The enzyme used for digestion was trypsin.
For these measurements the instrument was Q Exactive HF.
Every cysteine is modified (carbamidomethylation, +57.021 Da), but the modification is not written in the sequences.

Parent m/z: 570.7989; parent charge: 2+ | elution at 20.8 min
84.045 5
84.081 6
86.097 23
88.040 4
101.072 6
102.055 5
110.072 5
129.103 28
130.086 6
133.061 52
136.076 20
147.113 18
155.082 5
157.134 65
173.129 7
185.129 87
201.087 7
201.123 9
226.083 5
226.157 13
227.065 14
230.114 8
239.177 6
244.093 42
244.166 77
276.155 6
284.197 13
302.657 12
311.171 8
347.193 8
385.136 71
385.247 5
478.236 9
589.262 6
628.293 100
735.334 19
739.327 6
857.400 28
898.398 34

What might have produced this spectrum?
ALVTQPGDDPK
P(correct): 99%

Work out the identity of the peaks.
147.113 y1
244.166 y2
628.293 y6
857.400 y8
185.129 b2
284.197 b3
385.247 b4
129.103 y1-H2O
130.086 y1-NH3
226.157 y2-H2O
739.327 y7-NH3
157.134 a2
155.082 internal PG
173.129 internal VT-CO
201.123 internal VT
230.114 internal TQ
385.136 internal PGDD
84.045 imm(Q-NH3)
84.081 imm(K-NH3)
86.097 imm(L/I)
88.040 imm(D)
101.072 imm(Q)
Likely interfering peptide: DQYEQMAEK (2+, m/z 571.25): b2 244.093, y2 276.155, y3 347.193, y4 478.236, y6 735.334, y7 898.398